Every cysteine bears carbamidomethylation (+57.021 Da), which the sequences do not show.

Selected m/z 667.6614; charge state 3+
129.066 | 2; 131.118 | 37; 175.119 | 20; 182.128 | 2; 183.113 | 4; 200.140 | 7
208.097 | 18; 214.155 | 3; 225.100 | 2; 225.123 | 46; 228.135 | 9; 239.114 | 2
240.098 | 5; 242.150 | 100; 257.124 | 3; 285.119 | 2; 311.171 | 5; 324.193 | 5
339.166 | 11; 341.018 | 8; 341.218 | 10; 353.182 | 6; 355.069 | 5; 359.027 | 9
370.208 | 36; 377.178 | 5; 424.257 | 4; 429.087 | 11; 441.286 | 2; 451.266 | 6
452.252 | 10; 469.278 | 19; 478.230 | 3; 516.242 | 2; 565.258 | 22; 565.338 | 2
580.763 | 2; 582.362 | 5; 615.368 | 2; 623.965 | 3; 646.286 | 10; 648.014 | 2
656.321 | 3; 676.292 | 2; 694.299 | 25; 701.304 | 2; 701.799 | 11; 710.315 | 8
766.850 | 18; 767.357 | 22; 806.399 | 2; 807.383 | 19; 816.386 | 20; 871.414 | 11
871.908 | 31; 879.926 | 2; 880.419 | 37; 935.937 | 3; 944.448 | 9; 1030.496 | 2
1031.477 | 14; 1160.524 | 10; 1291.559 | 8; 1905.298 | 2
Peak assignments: 175.12 is y1 +R; 377.18 is y3 +SD; 478.23 is y4 +T; 565.26 is y5 +S; 694.30 is y6 +Q[Deamidated]; 807.38 is y7 +I; 944.45 is y8 +H; 1031.48 is y9 +S; 516.24 is y9++; 1160.52 is y10 +E; 580.76 is y10++; 1291.56 is y11 +M; 646.29 is y11++; 710.32 is y12++ +Q; 766.85 is y13++ +L; 816.39 is y14++ +V; 880.42 is y15++ +Q; 242.15 is b2 +LQ; 370.21 is b3 +Q; 469.28 is b4 +V; 582.36 is b5 +L; 676.29 is y6-H2O; 701.30 is y12-H2O++; 701.80 is y12-NH3++; 871.41 is y15-H2O++; 871.91 is y15-NH3++; 935.94 is y16-NH3++; 225.12 is b2-NH3; 353.18 is b3-NH3; 451.27 is b4-H2O; 452.25 is b4-NH3; 565.34 is b5-NH3; 214.16 is a2; 200.14 is internal QV-CO; 225.10 is internal SH; 228.14 is internal QV; 257.12 is internal QQ; 341.22 is internal QVL; 767.36 is y13++ 13C
Best candidate: LQQVLQMESHIQ[Deamidated]STSDR (99%)
Mods: deamidation on Q12
Molecular formula: C82H137N25O31S
Matched intensity: 79%
Backbone bonds with an ion: 14 of 16
From protein: Importin subunit beta-1 (KPNB1, Q14974)
Residues: 558-574
Observed mass: 1999.962 Da

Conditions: Sample: Homo sapiens. The peptides result from digestion with trypsin. Tandem mass spectra were obtained by HCD.